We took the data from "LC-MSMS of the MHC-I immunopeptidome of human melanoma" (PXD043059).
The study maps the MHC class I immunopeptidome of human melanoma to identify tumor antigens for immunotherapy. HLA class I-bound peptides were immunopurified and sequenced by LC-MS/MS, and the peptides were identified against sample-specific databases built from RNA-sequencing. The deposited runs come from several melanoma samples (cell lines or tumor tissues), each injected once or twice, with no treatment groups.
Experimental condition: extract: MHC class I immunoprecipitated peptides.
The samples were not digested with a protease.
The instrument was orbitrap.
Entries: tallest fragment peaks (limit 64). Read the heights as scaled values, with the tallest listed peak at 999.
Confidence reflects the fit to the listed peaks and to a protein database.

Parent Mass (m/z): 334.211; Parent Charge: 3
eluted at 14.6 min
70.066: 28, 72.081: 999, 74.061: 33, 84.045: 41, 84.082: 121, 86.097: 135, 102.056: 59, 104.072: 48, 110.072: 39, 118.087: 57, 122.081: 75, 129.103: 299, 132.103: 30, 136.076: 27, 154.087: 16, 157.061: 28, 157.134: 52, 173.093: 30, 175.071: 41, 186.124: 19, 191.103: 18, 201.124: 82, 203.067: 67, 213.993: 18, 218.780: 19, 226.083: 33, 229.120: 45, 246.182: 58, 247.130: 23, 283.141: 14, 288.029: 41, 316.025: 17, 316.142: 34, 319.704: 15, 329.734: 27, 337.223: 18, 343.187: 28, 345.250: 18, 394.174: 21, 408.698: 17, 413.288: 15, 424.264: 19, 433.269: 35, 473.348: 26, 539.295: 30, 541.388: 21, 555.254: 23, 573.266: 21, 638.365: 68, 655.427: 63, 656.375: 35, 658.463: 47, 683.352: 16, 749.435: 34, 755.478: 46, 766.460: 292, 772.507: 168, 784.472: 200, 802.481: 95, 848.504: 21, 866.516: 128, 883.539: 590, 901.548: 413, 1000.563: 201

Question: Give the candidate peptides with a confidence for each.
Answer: VENGKKVKV
Posterior probability: 99%

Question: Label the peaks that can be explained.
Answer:
118.087 y1
246.182 y2
345.250 y3
473.348 y4
658.463 y6
329.734 y6 2+
772.507 y7
901.548 y8
229.120 b2
656.375 b6
883.539 b8
755.478 y7-NH3
638.365 b6-H2O
866.516 b8-NH3
433.269 b8-H2O 2+
201.124 a2
186.124 internal GK
413.288 internal GKKV
72.081 V immonium
84.045 E-H2O immonium
84.082 K-NH3 immonium
102.056 E immonium

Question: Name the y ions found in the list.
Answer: y1, y2, y3, y4, y6, y7 and y8.

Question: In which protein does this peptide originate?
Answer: Myosin-9 (MYH9, P35579), residues 59 to 67.

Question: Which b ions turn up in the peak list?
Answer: b2, b6 and b8.